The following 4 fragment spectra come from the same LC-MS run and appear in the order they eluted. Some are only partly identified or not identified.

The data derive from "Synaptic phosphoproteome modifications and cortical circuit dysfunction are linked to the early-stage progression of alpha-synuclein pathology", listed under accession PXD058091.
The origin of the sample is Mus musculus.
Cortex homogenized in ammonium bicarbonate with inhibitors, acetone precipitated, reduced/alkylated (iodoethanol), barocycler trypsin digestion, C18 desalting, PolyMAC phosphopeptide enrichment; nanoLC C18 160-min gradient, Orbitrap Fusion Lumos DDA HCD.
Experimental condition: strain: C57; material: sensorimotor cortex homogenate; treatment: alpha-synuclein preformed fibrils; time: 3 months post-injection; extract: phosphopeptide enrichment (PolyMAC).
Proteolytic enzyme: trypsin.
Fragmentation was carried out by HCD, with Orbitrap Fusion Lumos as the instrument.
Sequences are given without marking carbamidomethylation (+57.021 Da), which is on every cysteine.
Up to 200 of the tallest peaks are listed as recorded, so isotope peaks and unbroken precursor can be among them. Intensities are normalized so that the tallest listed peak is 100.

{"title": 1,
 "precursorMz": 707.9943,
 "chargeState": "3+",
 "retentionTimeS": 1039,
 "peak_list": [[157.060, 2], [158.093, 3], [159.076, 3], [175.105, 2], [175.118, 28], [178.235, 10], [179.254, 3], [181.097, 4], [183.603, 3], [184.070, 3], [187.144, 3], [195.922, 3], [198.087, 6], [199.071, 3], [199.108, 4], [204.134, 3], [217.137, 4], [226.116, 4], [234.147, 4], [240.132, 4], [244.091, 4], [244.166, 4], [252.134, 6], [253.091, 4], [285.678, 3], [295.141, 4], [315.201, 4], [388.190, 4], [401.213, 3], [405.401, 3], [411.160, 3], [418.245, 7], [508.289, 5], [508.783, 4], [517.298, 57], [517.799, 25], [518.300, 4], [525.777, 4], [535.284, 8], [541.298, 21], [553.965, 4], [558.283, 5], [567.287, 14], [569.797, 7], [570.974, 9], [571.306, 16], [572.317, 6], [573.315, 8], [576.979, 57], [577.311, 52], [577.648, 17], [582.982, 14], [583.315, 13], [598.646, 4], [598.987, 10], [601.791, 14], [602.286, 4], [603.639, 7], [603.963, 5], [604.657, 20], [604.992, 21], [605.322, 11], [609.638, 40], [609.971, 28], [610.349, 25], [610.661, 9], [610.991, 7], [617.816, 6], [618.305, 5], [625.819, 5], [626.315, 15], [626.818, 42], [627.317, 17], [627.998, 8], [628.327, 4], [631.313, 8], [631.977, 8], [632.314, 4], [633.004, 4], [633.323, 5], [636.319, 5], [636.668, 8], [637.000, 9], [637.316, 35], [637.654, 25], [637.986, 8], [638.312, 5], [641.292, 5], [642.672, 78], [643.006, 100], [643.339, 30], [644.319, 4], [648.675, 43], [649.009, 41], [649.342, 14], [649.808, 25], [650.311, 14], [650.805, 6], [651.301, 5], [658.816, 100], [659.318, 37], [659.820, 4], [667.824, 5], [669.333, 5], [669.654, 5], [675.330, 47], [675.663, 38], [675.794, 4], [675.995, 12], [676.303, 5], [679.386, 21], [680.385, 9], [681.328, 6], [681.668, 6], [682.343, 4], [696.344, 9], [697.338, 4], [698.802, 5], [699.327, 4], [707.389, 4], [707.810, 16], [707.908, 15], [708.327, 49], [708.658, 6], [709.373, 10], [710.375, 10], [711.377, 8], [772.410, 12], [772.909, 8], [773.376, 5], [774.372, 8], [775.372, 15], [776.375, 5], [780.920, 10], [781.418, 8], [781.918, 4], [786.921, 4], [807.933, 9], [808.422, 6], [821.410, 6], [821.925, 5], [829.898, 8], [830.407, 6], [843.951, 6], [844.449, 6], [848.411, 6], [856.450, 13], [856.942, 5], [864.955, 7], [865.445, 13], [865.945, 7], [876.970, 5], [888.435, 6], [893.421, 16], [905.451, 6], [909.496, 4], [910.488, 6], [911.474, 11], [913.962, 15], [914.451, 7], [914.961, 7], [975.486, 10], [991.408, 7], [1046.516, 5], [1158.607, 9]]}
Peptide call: GGT[Phospho]PAGSTRGS[Phospho]PTRPNPPVR
Posterior probability: 75%
Also possible: GGT[Phospho]PAGS[Phospho]TRGSPTRPNPPVR (10%); GGT[Phospho]PAGST[Phospho]RGSPTRPNPPVR (5%)
The site of the modification is ambiguous.
Protein's organism: Mus musculus
Neutral mass: 2120.961 Da
What each peak is, assuming the first:
175.118 → y1 +R
679.386 → y6
418.245 → y7++ +R
517.298 → y9++ +PT
829.898 → y15++
865.445 → y16++ +A
913.962 → y17++ +P
609.638 → y17+++
158.093 → y1-NH3
508.289 → y9-H2O++
508.783 → y9-NH3++
780.920 → y15-H3PO4++
821.410 → y15-NH3++
864.955 → y17-H3PO4++
905.451 → y17-NH3++
198.087 → b3-H3PO4
295.141 → b4-H3PO4
991.408 → b11-H3PO4
675.330 → parent-H3PO4+++
226.116 → internal PAG
517.799 → y9++ M+1
518.300 → y9++ M+2
609.971 → y17+++ M+1
675.663 → parent-H3PO4+++ M+1
675.995 → parent-H3PO4+++ M+2
680.385 → y6 M+1
781.418 → y15-H3PO4++ M+1
781.918 → y15-H3PO4++ M+2
830.407 → y15++ M+1
865.945 → y16++ M+1

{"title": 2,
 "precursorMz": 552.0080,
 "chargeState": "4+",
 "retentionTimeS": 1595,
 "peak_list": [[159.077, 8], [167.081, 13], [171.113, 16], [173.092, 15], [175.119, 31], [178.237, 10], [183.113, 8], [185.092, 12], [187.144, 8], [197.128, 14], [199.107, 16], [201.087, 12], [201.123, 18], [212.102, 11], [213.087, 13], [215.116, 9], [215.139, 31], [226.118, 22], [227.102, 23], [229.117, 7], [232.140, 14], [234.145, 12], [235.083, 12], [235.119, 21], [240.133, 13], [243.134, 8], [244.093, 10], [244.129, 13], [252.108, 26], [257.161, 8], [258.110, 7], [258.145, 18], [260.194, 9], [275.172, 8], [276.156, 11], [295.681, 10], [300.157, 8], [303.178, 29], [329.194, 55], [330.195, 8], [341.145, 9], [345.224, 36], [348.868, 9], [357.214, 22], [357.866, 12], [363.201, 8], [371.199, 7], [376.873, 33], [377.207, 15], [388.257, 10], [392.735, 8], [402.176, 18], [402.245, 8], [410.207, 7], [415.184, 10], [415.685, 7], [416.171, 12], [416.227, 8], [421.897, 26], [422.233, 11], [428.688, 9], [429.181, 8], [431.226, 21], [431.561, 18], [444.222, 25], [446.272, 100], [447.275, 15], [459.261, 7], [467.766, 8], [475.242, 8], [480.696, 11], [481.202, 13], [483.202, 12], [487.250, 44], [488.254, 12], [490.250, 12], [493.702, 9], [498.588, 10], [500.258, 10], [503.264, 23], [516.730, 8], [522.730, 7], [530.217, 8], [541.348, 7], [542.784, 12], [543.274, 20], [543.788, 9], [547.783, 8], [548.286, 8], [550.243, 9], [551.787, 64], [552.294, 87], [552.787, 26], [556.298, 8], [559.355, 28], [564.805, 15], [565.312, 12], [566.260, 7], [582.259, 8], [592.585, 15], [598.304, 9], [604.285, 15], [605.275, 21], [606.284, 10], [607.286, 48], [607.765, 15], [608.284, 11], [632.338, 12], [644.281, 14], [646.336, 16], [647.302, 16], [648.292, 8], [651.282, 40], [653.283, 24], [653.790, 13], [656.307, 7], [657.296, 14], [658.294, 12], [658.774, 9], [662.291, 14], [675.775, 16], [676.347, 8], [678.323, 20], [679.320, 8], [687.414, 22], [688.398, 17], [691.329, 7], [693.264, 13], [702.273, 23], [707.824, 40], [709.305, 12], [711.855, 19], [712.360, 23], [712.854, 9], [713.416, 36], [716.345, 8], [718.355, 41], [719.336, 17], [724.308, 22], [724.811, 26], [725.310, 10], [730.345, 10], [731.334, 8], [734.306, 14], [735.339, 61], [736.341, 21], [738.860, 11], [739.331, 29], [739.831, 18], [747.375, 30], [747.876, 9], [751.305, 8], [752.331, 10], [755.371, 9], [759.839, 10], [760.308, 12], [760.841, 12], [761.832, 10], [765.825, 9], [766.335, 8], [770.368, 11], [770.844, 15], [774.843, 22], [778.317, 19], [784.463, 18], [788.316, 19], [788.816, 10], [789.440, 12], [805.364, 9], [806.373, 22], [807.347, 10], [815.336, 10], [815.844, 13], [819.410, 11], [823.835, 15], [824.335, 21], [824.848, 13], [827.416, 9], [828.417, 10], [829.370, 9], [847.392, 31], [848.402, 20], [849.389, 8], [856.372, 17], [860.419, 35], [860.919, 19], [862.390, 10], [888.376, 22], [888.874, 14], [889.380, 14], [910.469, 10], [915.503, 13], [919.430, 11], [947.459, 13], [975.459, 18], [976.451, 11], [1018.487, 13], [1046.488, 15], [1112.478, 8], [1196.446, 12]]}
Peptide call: DAS[Phospho]PGRGSHSQSSSPGALTLGR
Posterior probability: 50%
Also possible: DASPGRGS[Phospho]HSQSSSPGALTLGR (10%); DASPGRGSHS[Phospho]QSSSPGALTLGR (10%); DASPGRGSHSQSSS[Phospho]PGALTLGR (5%)
The site of the modification is ambiguous.
Neutral mass: 2204.003 Da
What each peak is, assuming the first:
175.119 → y1 +R
232.140 → y2 +G
345.224 → y3 +L
446.272 → y4 +T
559.355 → y5 +L
687.414 → y7 +GA
784.463 → y8 +P
392.735 → y8++
788.316 → b16++
823.835 → b17++ +A
215.116 → y2-NH3
541.348 → y5-H2O
662.291 → b14-H3PO4++
702.273 → b14-H2O++
739.331 → b16-H3PO4++
774.843 → b17-H3PO4++
159.077 → a2
447.275 → y4 M+1
739.831 → b16-H3PO4++ M+1
788.816 → b16++ M+1
824.335 → b17++ M+1
Probably mixed in: IFRDGEEAGAYDGPR [z=3] - y3 329.194, y4 444.222, y5 607.286, y6 678.323, b6 718.355, y7 735.339, y8 806.373, b7 847.392, b10 1046.488

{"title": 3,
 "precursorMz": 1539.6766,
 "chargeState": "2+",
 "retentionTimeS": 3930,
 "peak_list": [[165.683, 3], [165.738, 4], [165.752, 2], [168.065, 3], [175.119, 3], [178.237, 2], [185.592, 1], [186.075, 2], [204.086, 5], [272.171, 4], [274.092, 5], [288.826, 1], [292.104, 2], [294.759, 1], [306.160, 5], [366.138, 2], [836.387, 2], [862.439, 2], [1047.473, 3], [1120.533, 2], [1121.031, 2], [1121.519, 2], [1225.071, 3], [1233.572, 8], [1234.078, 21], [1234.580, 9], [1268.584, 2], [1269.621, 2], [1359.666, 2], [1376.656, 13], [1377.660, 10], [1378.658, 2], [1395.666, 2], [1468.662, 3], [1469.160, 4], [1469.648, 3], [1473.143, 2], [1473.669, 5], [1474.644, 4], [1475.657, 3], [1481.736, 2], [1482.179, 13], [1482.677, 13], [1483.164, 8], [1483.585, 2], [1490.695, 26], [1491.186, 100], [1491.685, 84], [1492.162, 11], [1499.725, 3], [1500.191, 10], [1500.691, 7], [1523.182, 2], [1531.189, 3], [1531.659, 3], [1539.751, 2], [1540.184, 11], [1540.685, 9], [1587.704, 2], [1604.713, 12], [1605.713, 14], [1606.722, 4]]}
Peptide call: TGTWS[Phospho]PERGPPIDMPNSQPNSQSVEMR
Posterior probability: 60%
Also possible: T[Phospho]GTWSPERGPPIDMPNSQPNSQSVEMR (20%); TGT[Phospho]WSPERGPPIDMPNSQPNSQSVEMR (10%)
The site of the modification is ambiguous.
Neutral mass: 3077.339 Da
What each peak is, assuming the first:
175.119 → y1 +R
306.160 → y2 +M
836.387 → y7
1047.473 → y9 +PN
1473.669 → y13
1604.713 → y14 +M
1120.533 → y20++
1233.572 → y22++ +PE
1474.644 → b13
1587.704 → y14-NH3
1225.071 → y22-NH3++
1376.656 → b13-H3PO4
1490.695 → parent-H3PO4++
1531.189 → parent-NH3++
1121.031 → y20++ M+1
1234.078 → y22++ M+1
1234.580 → y22++ M+2
1377.660 → b13-H3PO4 M+1
1378.658 → b13-H3PO4 M+2
1475.657 → b13 M+1
1605.713 → y14 M+1
1606.722 → y14 M+2

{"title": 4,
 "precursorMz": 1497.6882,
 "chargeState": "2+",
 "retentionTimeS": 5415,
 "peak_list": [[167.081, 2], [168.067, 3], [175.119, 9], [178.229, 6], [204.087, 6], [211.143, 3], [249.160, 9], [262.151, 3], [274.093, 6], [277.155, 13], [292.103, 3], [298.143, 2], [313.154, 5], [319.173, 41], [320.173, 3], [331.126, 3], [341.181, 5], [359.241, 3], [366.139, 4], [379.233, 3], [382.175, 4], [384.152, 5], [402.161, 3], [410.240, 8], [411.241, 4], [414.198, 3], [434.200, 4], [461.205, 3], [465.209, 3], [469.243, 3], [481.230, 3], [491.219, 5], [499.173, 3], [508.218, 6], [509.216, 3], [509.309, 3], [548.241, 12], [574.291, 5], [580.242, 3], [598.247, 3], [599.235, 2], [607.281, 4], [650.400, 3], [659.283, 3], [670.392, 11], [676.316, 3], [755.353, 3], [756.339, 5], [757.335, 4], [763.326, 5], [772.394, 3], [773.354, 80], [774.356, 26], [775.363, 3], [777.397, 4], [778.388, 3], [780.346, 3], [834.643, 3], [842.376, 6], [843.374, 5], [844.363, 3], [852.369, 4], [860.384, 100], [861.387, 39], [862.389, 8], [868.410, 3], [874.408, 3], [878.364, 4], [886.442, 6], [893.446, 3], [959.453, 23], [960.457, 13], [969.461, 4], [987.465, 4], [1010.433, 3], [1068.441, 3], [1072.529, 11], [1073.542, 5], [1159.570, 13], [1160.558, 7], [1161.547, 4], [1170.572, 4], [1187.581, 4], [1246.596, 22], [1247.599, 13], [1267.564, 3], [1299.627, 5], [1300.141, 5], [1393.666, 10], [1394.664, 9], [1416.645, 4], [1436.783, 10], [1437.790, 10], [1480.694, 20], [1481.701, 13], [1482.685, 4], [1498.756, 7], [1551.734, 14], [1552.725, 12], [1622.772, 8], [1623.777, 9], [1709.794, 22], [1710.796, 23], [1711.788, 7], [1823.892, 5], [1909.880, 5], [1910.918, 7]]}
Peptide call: IYIDS[Phospho]PTNTSISAASFSSLVSPQGGDGSR
Posterior probability: 80%
Also possible: IYIDSPTNT[Phospho]SISAASFSSLVSPQGGDGSR (10%); IYIDSPT[Phospho]NTSISAASFSSLVSPQGGDGSR (5%)
The site of the modification is ambiguous.
Protein's organism: Mus musculus
Neutral mass: 2993.362 Da
What each peak is, assuming the first:
175.119 → y1 +R
262.151 → y2 +S
319.173 → y3 +G
434.200 → y4 +D
491.219 → y5 +G
548.241 → y6 +G
773.354 → y8 +PQ
860.384 → y9 +S
959.453 → y10 +V
1072.529 → y11 +L
1159.570 → y12 +S
1246.596 → y13 +S
1393.666 → y14 +F
1480.694 → y15 +S
1551.734 → y16 +A
1622.772 → y17 +A
1709.794 → y18 +S
277.155 → b2 +IY
659.283 → y7-NH3
842.376 → y9-H2O
574.291 → b5-H3PO4
772.394 → b7-H3PO4
987.465 → b9-H3PO4
1068.441 → b9-NH3
1187.581 → b11-H3PO4
1267.564 → b11-H2O
249.160 → a2
414.198 → internal PTNT
774.356 → y8 M+1
775.363 → y8 M+2
843.374 → y9-H2O M+1
861.387 → y9 M+1
862.389 → y9 M+2
960.457 → y10 M+1
1247.599 → y13 M+1
1394.664 → y14 M+1
1481.701 → y15 M+1
1552.725 → y16 M+1
1623.777 → y17 M+1
1710.796 → y18 M+1
1711.788 → y18 M+2